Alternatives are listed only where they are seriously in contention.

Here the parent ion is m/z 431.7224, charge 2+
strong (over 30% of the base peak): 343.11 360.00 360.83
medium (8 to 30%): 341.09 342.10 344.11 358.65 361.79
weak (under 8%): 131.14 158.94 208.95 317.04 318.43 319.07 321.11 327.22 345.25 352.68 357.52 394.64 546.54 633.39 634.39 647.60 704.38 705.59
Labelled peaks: 319.07 b4, 358.65 b8 2+, 342.10 y3-H2O, 321.11 b7-H2O 2+, 360.00 y3 or y7 2+
Proposed sequence: SGSSSPRGK - 0.50; else ASGGAESKR - 0.05
Another sequence also explains some of the peaks.

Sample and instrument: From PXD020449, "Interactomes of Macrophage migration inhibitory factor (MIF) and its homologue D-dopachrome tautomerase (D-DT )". The sample originates from Mus musculus. Experimental condition: strain: NIH 3T3; material: fibroblast cell lysate; extract: streptavidin pull-down of biotinylated proteins, SDS-PAGE gel slices. Proteolysis: trypsin. The fragment scans are low resolution (about ±0.5 m/z).